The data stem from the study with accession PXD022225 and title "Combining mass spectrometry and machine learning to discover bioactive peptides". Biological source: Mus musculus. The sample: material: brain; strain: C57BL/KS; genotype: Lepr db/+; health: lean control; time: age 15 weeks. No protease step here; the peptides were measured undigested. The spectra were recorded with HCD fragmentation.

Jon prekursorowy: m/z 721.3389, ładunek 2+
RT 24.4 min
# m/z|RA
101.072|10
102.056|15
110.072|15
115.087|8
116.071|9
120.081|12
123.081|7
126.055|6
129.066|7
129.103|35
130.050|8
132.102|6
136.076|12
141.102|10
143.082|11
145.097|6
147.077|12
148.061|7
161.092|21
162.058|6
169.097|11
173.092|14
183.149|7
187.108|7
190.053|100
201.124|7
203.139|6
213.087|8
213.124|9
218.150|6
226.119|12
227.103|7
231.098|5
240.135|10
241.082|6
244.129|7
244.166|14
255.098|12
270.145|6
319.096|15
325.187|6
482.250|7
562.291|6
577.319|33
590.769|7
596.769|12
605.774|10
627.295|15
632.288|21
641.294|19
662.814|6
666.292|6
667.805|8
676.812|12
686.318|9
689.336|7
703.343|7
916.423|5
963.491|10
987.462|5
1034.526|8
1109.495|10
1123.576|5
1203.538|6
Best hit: [+42.0106]-M[+15.9949]EPLHKDAETAAA, firm
Modifications: acetylation on the N-terminus and oxidation on M1 | Formula: C60H96N16O23S | Precursor error: +5.4 ppm | Explained intensity: 45% | Cleavages seen: 7 of 12 | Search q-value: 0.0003 | Measured neutral mass: 1440.663 Da
Marked peaks: 161.092 y2+, 1123.576 y11+, 562.291 y11++, 190.053 b1+, 319.096 b2+, 666.292 b5+, 1109.495 b9+, 605.774 b10++, 641.294 b11++, 676.812 b12++, 143.082 y2-H2O+, 255.098 b2-CH4SO+, 596.769 b10-H2O++, 632.288 b11-H2O++, 667.805 b12-H2O++, 162.058 a1+, 689.336 precursor-CH4SO++, 226.119 internal-TAA-H2O, 244.129 internal-TAA, 102.056 Imm-E, 110.072 Imm-H